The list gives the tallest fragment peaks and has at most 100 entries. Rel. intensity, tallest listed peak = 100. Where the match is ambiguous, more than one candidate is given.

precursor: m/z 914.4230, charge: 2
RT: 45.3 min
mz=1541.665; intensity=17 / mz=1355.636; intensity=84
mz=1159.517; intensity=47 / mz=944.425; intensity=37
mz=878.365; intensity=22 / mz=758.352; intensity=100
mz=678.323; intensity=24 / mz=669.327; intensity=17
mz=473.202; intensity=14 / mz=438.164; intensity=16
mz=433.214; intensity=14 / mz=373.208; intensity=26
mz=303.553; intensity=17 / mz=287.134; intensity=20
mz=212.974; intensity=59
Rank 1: TGQGEPVSQWPC(+71.04)NPEK (confidence 90%)
Modified residues: propionamide on C12 | Molecular formula: C78H118N22O27S | Calculated monoisotopic mass: 1826.8257 Da | Error: +3.1 ppm | Matched intensity: 72% | Organism: Bos taurus | Neutral mass: 1826.831 Da | Termini: one end was not made by the enzyme | Residues whose order the peaks leave open: T1-Q3, G4-E5, P6-V7, S8-Q9, P11-N13, P14-K16
Annotation:
287.134  b3
373.208  y3
473.202  b5
669.327  b7
678.323  y11 2+
758.352  y6
944.425  y7
1159.517  y9
1355.636  y11

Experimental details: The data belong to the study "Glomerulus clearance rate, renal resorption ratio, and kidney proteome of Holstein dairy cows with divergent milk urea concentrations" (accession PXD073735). The sample is from Bos taurus. Experimental condition: strain: German Holstein; material: kidney cortex and medulla; medium: total mixed ration, 15% crude protein. Protease: trypsin. Instrument: Q Exactive HF.